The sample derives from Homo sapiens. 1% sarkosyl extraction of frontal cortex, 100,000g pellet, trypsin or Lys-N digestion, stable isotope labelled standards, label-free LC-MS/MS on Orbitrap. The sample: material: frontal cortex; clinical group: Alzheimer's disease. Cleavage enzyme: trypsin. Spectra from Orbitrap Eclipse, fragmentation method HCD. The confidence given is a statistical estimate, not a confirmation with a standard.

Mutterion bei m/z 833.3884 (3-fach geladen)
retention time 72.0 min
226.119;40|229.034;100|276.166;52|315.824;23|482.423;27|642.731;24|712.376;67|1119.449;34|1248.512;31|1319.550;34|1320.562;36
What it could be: {"HKAEFVPQLEAEDDTSYFDTR": "90%"}
Modified residues: none | Molecular formula: C110H160N28O39 | Theoretical neutral mass: 2497.1397 Da | Precursor mass error: +1.4 ppm | Share of listed intensity explained: 63% | Bond coverage: 5 of 20 | Residues whose order the peaks leave open: H1-V6, P7-E10, D13-D19, T20-R21
Fragment matches:
226.119;40 (int(PQ))|229.034;100 (?)|276.166;52 (y2)|315.824;23 (?)|482.423;27 (?)|642.731;24 (?)|712.376;67 (b6)|1119.449;34 (y9)|1248.512;31 (y10)|1319.550;34 (y11)|1320.562;36 (y11 iso1)